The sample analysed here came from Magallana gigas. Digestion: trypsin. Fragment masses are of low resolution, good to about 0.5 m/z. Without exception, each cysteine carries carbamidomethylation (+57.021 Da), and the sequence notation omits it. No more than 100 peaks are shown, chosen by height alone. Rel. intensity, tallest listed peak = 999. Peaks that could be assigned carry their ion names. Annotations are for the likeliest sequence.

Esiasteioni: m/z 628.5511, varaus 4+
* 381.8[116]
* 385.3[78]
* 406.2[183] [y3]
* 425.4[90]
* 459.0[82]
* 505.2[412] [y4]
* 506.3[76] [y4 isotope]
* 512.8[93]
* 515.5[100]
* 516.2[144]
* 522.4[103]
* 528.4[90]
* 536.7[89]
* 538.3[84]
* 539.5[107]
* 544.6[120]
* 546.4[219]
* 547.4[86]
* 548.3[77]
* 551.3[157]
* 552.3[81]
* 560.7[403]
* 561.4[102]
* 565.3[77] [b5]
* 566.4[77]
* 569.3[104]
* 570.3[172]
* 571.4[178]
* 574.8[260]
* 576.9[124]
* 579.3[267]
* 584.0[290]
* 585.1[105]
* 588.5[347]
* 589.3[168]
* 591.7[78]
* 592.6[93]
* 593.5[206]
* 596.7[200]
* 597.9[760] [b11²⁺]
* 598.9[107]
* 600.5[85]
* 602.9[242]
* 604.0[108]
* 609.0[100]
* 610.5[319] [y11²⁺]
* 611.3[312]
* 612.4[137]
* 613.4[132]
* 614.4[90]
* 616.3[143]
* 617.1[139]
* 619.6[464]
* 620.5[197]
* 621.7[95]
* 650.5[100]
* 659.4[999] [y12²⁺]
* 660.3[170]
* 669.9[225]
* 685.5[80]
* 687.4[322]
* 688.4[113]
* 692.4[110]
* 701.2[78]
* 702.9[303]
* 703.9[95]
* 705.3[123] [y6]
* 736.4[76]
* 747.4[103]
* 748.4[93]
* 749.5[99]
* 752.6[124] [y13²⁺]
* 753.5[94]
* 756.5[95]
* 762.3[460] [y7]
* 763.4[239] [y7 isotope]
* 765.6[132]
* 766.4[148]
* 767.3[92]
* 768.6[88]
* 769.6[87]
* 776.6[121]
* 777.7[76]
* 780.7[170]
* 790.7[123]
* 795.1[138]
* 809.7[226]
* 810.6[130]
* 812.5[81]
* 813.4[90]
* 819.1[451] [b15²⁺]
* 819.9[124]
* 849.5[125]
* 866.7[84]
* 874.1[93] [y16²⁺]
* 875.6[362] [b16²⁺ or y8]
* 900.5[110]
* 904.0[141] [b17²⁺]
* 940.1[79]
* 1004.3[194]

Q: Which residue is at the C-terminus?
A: R, arginine.

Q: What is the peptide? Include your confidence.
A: TNHLVTVEGGWPQCGIGAEVCAR
Confidence in the match: secure, 99%
Close rivals: nothing close

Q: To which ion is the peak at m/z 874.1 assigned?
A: That's y16²⁺ at m/z 874.1, in other words the last 16 residues (EGGWPQCGIGAEVCAR), charge 2+.

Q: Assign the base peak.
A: The peak at m/z 659.4 comes from y12²⁺, that is, the last 12 residues (PQCGIGAEVCAR), charge 2+.

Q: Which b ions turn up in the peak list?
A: b5, b11, b15 and b17.

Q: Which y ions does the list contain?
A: y3, y4, y6, y7, y11, y12, y13 and y16.